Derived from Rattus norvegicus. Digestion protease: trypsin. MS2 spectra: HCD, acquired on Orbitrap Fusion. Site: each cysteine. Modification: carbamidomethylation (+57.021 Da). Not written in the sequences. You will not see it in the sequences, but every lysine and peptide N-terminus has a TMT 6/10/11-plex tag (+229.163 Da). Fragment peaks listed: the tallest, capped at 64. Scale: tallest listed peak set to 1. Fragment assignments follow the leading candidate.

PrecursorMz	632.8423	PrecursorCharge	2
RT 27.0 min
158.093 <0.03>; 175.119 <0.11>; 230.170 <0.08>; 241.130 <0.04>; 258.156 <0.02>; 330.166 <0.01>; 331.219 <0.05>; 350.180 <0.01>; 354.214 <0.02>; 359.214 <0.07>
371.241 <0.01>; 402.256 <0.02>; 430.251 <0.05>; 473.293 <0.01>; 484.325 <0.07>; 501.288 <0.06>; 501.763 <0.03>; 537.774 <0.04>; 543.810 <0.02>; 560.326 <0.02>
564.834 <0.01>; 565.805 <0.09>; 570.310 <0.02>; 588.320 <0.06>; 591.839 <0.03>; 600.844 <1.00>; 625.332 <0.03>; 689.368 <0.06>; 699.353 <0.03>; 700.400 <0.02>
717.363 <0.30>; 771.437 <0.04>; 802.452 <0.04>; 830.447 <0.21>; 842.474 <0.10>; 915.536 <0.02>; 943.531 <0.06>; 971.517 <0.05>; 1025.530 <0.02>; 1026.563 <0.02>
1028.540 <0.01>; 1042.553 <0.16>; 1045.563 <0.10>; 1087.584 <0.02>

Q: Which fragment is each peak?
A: 175.119 (y1) | 359.214 (b1) | 430.251 (b2) | 501.288 (b3) | 588.320 (b4) | 717.363 (b5) | 830.447 (b6) | 943.531 (b7) | 158.093 (y1-NH3) | 258.156 (y2-CH4SO) | 371.241 (y3-CH4SO) | 484.325 (y4-CH4SO) | 700.400 (y6-CH4SO) | 771.437 (y7-CH4SO) | 842.474 (y8-CH4SO) | 570.310 (b4-H2O) | 699.353 (b5-H2O) | 1026.563 (b8-CH4SO) | 331.219 (a1) | 402.256 (a2) | 473.293 (a3) | 560.326 (a4) | 689.368 (a5) | 802.452 (a6) | 915.536 (a7) | 600.844 (parent-CH4SO²⁺) | 330.166 (internal SEL) | 230.170 (cleaved tag)

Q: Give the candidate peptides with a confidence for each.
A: EAASELLM(ox)R (99%)

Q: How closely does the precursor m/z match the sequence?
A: Taking 632.8421 as the calculated m/z, the error equals +0.4 ppm.

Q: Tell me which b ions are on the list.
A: b1, b2, b3, b4, b5, b6 and b7.